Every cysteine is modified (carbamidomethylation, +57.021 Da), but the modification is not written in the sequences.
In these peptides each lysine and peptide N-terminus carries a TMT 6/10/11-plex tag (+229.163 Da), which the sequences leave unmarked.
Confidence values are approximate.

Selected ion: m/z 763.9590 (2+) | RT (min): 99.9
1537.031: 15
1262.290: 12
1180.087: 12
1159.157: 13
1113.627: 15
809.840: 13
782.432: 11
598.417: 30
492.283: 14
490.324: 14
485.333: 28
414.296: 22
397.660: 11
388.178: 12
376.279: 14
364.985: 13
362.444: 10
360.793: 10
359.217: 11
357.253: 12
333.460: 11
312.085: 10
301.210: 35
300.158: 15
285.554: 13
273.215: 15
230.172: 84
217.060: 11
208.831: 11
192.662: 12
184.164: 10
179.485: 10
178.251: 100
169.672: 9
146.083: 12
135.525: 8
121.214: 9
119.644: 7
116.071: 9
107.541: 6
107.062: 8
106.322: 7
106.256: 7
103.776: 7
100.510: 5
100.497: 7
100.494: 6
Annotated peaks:
376.28	y1 +K
490.32	y2 +N
782.43	y4 +YE
1113.63	y7 +ALF
301.21	b1 +A
414.30	b2 +I
485.33	b3 +A
598.42	b4 +L
273.22	a1
230.17	intact tag
Putative peptide: AIALFYENK (prob. 99%)
Modifications: only the fixed ones
Calculated monoisotopic mass: 1525.8910 Da
Precursor mass error: +8.1 ppm
Bonds covered: 7 of 8
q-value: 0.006
Source protein: Putative amidase domain-containing protein (Dhaf_2504, B8FUB8)
Protein positions: 44-52
Residues whose order the peaks leave open: Y6-E7

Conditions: The origin of the sample is Desulfitobacterium hafniense DCB-2. Recorded for this sample: strain: DCB-2; material: cells; extract: OFF-Gel peptide fraction; fraction: 06. Peptides were generated by digestion with trypsin. For these measurements the instrument was Orbitrap Fusion Lumos and fragmentation was done by HCD.